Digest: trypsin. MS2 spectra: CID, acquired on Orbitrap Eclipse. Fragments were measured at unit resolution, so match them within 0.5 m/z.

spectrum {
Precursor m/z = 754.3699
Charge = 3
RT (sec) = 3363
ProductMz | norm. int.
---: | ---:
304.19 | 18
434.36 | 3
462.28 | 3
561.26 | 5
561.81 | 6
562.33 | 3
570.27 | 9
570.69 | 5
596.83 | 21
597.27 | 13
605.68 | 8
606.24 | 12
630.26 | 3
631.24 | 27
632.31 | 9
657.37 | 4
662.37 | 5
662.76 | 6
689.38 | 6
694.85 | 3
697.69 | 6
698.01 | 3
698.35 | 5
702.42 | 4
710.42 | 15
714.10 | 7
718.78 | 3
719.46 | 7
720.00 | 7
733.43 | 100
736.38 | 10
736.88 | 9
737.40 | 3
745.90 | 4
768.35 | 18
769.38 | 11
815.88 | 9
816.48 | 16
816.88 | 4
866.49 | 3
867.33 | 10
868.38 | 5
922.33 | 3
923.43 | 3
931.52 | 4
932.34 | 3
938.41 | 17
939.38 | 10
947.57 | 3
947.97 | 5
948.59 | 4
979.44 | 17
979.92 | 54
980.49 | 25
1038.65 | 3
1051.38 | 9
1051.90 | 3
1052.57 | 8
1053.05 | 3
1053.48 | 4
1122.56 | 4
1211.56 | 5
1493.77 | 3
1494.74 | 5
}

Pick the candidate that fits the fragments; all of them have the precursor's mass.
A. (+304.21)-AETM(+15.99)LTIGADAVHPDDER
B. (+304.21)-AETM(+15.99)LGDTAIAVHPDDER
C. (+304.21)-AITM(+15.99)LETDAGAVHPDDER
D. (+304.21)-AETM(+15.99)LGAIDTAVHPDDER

(B)

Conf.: secure, 99%
Peak identities: y2 304.19, y10²⁺ 561.81, b8²⁺ 570.27, b9-H2O²⁺ 596.83, b9²⁺ 605.68, y5 631.24, y5 iso1 632.31, b10²⁺ 662.37, b11²⁺ 698.01, y14-H2O²⁺ 745.90, y6 768.35, y6 iso1 769.38, b13²⁺ 815.88, b5 866.49, y7 867.33, y7 iso1 868.38, y8 938.41, y8 iso1 939.38, b16²⁺ 979.92, y9 1051.38, y10 1122.56, b12 1493.77